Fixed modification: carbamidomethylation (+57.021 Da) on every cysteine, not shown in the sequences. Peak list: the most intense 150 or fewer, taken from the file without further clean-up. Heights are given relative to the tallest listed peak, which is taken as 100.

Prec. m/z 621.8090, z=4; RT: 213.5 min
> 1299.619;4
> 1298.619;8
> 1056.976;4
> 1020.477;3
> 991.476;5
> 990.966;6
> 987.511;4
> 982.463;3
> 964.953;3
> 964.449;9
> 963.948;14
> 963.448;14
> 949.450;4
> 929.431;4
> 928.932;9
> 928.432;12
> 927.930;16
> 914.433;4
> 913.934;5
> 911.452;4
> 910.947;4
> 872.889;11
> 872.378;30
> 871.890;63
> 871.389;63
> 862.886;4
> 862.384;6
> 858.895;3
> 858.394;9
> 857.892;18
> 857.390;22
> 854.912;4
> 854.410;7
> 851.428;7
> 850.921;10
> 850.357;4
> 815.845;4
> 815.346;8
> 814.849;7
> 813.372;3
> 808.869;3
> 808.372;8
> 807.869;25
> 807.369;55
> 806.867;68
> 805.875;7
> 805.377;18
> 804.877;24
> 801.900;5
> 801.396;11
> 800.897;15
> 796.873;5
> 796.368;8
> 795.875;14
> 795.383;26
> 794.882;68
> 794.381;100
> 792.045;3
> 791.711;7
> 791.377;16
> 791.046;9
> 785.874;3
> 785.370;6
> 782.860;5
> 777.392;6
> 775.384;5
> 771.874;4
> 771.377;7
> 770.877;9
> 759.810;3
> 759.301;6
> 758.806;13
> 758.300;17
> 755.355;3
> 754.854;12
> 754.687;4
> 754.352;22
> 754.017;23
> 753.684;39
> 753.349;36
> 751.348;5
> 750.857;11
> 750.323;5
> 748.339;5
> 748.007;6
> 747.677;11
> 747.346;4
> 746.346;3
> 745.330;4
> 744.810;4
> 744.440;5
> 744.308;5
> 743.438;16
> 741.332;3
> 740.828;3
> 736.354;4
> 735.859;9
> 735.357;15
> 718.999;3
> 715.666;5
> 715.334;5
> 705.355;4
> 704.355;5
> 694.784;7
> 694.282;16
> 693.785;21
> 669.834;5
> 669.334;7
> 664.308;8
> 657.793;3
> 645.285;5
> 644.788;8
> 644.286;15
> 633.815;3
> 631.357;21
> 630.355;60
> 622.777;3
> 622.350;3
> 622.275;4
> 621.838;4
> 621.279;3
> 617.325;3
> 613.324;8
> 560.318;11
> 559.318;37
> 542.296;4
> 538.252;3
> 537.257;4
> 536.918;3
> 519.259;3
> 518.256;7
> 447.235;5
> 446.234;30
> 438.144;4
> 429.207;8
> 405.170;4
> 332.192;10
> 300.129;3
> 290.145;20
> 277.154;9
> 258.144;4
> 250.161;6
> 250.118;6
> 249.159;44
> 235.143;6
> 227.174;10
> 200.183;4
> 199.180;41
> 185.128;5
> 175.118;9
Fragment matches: 630.355 y6, 199.180 a2, 559.318 y5, 446.234 y4, 804.877 y16²⁺, 631.357 y6 iso1, 805.377 y16²⁺ iso1, 743.438 y7, 560.318 y5 iso1, 227.174 b2, 332.192 y3, 664.308 b5, 613.324 y6-NH3, 429.207 y4-NH3, 854.410 y17²⁺, 805.875 y16²⁺ iso2, 990.966 y19²⁺, 777.392 b6, 447.235 y4 iso1, 744.440 y7 iso1, 991.476 y19²⁺ iso1, 200.183 a2 iso1, 854.912 y17²⁺ iso1, 542.296 y5-NH3, 911.452 y18²⁺ iso1, 910.947 y18²⁺, 258.144 y2-NH3, 438.144 NYC internal, 300.129 NGQ internal, 982.463 y19-NH3²⁺
Peptide call: LINYCLVTGGTGPLDELAINGQK plus a potassium ion in place of a proton (+37.956 Da), site not determined (0.90)

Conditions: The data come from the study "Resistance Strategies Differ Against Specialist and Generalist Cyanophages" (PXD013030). Conditions of this sample: organism: Synechococcus; treatment: cyanophage infection. Cleavage enzyme: trypsin. The mass spectrometer used was Q Exactive, with HCD as the fragmentation method.